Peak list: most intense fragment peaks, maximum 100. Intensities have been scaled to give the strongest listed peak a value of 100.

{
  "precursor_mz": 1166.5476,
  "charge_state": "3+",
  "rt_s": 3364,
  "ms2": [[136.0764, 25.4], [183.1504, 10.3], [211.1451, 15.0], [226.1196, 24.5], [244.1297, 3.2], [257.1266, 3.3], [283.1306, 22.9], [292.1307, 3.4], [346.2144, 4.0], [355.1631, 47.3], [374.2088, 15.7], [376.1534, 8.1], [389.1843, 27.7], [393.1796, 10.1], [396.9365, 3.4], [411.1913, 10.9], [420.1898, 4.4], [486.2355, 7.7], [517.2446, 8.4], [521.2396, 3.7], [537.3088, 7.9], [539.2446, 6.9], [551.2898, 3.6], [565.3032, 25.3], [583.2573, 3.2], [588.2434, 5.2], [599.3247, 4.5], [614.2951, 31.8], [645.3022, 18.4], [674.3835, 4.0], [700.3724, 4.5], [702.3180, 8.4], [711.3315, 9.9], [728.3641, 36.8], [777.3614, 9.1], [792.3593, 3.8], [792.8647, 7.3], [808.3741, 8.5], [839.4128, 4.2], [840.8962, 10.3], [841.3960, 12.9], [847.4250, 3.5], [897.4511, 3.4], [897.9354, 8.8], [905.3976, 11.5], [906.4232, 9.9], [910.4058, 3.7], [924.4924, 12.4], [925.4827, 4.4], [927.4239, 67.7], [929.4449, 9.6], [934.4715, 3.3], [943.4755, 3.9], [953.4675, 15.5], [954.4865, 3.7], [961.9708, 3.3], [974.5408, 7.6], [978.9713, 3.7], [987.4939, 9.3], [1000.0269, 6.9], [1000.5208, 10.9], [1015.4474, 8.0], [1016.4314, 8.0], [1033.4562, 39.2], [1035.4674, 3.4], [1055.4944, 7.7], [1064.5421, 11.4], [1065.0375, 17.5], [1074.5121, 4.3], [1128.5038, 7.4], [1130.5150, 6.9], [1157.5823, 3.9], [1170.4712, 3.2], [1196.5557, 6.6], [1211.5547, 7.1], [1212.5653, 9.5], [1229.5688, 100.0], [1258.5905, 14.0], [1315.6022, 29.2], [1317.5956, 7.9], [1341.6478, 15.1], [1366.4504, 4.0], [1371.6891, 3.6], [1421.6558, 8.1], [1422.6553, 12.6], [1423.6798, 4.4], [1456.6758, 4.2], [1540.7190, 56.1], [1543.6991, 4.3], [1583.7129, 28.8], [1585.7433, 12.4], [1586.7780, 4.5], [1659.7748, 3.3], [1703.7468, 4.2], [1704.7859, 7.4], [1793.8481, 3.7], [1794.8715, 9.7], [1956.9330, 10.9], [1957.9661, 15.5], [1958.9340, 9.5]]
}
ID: FGYGYGPYQPVPEQPLYPQPYQPQYQQYT isolated at M+1
Match probability: 90%
Mods: none | Chemical formula: C168H222N36O47 | Theoretical neutral mass: 3495.6088 Da | Matched intensity: 66% | Organism: Homo sapiens | Neutral mass: 3496.621 Da (M+1 peak) | Order not fixed by the main ion series: F1-Y5, G6-Y8, P12-Q14, P15-L16, P18-Q19, P20-Y21, P23-Q24, Y28-T29
Fragment matches: b11+ at 1229.57; y7+ at 927.42; y12+ at 1540.72; internal-PEQ at 355.16; b9+ at 1033.46; internal-PEQPLY at 728.36; internal-PQPYQ at 614.30; y10+ at 1315.60; b14+ at 1583.71; internal-PYQ at 389.18; imm Y at 136.08; internal-PEQPL at 565.30; internal-QP at 226.12; y2+ at 283.13; internal-PQYQQ at 645.30; internal-PLY at 374.21; internal-PL at 211.15; b8+ at 905.40; b17+ at 1956.93; y3+ at 411.19; internal-PL-CO at 183.15; y3-H2O+ at 393.18; b11-NH3+ at 1212.57; internal-PYQPQY at 777.36; y5+ at 702.32; internal-QPYQ at 517.24; b9-NH3+ at 1016.43; b9-H2O+ at 1015.45; y8+ at 1055.49; internal-PYQP at 486.24; b11-H2O+ at 1211.55; b10+ at 1130.52; y4+ at 539.24; b5+ at 588.24; internal-PLYPQ at 599.32; internal-QYQ at 420.19; y13+ at 1703.75; y4-H2O+ at 521.24; y7-NH3+ at 910.41; b16+ at 1793.85; internal-PVPEQ at 551.29; internal-YQ at 292.13; internal-QQ at 257.13; internal-YQQY at 583.26

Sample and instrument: The sample was obtained from Homo sapiens. The fragmentation method was HCD.